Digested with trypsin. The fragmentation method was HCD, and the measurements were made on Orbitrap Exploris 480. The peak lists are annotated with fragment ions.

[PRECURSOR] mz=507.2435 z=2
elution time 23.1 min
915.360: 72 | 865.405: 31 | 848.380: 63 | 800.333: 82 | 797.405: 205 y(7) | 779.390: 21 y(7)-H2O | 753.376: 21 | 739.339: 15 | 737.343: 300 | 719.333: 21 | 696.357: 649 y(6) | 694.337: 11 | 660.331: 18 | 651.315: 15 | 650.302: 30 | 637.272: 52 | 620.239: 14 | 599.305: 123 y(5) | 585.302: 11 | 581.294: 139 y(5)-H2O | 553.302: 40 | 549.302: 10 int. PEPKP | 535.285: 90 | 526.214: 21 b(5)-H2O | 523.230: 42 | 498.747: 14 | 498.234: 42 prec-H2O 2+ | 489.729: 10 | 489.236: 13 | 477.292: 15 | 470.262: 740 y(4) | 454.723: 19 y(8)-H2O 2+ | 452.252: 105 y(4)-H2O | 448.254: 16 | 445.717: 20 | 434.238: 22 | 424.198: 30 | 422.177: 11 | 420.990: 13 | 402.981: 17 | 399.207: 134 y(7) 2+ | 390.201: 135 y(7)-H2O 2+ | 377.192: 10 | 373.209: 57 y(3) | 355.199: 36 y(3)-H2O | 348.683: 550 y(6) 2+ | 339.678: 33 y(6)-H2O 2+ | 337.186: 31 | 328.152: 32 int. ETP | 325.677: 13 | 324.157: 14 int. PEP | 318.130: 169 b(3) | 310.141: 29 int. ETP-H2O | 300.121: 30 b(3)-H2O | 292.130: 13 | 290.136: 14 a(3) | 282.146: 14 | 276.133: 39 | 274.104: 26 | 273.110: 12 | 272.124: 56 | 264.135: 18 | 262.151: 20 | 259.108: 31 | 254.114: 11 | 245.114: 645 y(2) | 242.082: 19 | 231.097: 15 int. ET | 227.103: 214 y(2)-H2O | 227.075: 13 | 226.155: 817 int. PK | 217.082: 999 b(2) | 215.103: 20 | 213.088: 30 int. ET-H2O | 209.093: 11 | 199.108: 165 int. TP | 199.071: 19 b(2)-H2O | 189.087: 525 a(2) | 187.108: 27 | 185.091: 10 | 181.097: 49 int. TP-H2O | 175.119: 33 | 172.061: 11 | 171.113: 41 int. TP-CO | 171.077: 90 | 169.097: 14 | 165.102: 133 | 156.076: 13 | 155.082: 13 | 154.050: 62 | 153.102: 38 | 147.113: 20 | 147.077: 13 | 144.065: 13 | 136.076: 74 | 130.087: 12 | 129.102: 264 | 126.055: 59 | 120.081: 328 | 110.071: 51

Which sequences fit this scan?
  SETPEPKPE (0.99)

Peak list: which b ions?
b2 and b3.